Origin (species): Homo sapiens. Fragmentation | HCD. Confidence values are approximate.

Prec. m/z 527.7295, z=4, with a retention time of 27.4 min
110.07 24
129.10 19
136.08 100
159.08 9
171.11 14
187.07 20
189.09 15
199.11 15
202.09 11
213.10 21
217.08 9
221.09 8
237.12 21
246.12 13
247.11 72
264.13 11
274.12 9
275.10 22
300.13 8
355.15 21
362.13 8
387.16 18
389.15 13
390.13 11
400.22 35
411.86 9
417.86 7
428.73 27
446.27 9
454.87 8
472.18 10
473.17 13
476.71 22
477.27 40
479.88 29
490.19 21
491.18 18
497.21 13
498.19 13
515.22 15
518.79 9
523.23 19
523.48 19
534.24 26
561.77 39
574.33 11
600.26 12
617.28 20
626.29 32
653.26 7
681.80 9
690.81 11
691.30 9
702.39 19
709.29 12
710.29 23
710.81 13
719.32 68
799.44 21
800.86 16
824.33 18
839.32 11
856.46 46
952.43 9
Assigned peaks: y2 +HG 213.10; y3 +S 300.13; y4 +S 387.16; y5 +Q 515.22; y7 +GH 709.29; y7 2+ 355.15; y8 +D 824.33; y9 +K 952.43; y9 2+ 476.71; y11 2+ +GL 561.77; y12 2+ +E 626.29; y12 3+ 417.86; y13 2+ +E 690.81; y14 2+ +G 719.32; y14 3+ 479.88; y15 2+ +Y 800.86; y15 3+ 534.24; y5-H2O 497.21; y5-NH3 498.19; y12-H2O 2+ 617.28; y13-H2O 2+ 681.80; y14-NH3 2+ 710.81; b2-H2O 274.12; b2-NH3 275.10; b3-H2O 389.15; b3-NH3 390.13; b4-H2O 490.19; b4-NH3 491.18; b5-H2O 653.26; b7-H2O 839.32; a2 264.13; precursor-H2O 4+ 523.23; precursor-NH3 4+ 523.48; int(GE-CO) 159.08; int(GL) 171.11; int(GE) 187.07; int(DT-CO) 189.09; int(DT) 217.08; int(YG) 221.09; imm. H 110.07; imm. Y 136.08
Leading candidate: QYDTYGEEGLKDGHQSSHG
Confidence: 0.99
Next best: none
Modifications: none
Molecular formula: C88H126N26O35
Calculated mass: 2106.8879 Da
Bonds covered: 12 of 18
Taxon: Homo sapiens
Order not fixed by the main ion series: Q1-T4, G9-L10, G13-H14, H18-G19